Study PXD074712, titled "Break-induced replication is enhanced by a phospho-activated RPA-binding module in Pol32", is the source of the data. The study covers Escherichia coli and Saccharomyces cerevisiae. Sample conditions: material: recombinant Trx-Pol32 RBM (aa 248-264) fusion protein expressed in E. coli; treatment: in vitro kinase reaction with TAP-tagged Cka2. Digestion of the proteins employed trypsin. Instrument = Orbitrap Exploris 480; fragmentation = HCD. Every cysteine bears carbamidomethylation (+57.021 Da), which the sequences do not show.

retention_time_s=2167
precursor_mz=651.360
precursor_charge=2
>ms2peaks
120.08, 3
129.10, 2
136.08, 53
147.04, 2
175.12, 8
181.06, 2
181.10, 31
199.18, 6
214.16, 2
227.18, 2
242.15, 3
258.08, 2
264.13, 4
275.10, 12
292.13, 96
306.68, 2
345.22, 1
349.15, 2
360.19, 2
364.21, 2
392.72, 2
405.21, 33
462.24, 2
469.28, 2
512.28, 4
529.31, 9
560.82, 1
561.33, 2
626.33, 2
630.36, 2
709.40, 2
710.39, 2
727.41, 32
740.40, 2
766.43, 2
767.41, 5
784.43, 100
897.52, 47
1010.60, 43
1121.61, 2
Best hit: YQLIGPTPSGLR
How sure: very likely
Elemental formula: C59H96N16O17
Calculated mass: 1300.7139 Da
Matched intensity: 90%
Bonds covered: 8 of 11
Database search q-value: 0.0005
Taxon: Escherichia coli
Fragment assignments: immonium Y (136.08), y1 (175.12), internal-LI-CO (199.18), internal-QL-CO (214.16), internal-LI (227.18), internal-QL (242.15), a2 (264.13), b2-NH3 (275.10), b2 (292.13), y6-H2O^2 (306.68), y3 (345.22), y7^2 (364.21), y8^2 (392.72), b3 (405.21), y5-NH3 (512.28), y5 (529.31), y11-H2O^2 (560.82), y11-H2O^2 iso1 (561.33), y6 (630.36), y7-H2O (709.40), y7-NH3 (710.39), y7 (727.41), y8-H2O (766.43), y8-NH3 (767.41), y8 (784.43), y9 (897.52), y10 (1010.60)